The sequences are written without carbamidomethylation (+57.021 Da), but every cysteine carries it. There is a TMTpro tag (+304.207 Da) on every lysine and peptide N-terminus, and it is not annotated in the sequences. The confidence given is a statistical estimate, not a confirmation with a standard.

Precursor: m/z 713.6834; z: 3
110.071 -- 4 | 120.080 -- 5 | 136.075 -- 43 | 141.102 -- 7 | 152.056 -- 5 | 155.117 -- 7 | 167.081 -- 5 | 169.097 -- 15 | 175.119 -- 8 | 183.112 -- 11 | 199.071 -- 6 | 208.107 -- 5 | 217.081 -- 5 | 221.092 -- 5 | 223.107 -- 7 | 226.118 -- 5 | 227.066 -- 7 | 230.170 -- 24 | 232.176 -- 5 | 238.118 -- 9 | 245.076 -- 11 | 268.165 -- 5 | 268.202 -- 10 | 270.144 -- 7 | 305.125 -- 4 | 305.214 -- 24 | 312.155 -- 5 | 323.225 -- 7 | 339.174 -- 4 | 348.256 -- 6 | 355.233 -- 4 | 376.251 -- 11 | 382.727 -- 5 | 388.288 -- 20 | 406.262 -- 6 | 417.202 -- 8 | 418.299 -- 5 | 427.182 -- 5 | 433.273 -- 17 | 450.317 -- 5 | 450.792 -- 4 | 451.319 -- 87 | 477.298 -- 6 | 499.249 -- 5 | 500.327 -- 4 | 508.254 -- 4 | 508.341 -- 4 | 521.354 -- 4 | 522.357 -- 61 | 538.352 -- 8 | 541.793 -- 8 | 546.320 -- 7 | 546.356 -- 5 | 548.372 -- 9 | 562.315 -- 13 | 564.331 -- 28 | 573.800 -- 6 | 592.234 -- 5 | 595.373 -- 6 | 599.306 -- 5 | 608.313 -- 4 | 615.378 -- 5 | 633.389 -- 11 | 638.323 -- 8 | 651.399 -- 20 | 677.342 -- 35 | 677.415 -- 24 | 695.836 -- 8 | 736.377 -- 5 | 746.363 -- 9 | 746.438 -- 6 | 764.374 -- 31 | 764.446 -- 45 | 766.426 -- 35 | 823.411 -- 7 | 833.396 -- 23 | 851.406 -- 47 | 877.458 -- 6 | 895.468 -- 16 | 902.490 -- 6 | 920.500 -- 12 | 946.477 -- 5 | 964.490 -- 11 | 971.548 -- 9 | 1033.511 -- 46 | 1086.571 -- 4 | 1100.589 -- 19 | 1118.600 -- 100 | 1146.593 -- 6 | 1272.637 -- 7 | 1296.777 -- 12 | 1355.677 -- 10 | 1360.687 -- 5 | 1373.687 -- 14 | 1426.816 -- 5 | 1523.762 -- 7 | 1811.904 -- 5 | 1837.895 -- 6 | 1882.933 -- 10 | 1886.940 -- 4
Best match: QEDSSLS(ph)LEDEAK (confidence 98%)
Matched intensity: 40%
Backbone bonds with an ion: 11 of 12
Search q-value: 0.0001
Protein: Upstream-binding protein 1 (Ubp1, Q811S7)
Location: 48-60
Protein's organism: Mus musculus
Stretches of unproven order: S7-L8
Fragment assignments:
451.319: y1
522.357: y2
651.399: y3
766.426: y4
895.468: y5
433.273: b1
562.315: b2
677.342: b3
764.374: b4
851.406: b5
964.490: b6
633.389: y3-H2O
877.458: y5-H2O
746.363: b4-H2O
833.396: b5-H2O
946.477: b6-H2O
1033.511: b7-H3PO4
1146.593: b8-H3PO4
736.377: a4
823.411: a5
305.214: intact tag

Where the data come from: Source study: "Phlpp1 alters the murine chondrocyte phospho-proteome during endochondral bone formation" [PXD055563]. The specimen is from Mus musculus. Sample conditions: material: chondrocytes; extract: phosphopeptide enriched (Fe-NTA); fraction: 05. Digested with trypsin. These spectra were measured on Orbitrap Fusion Lumos.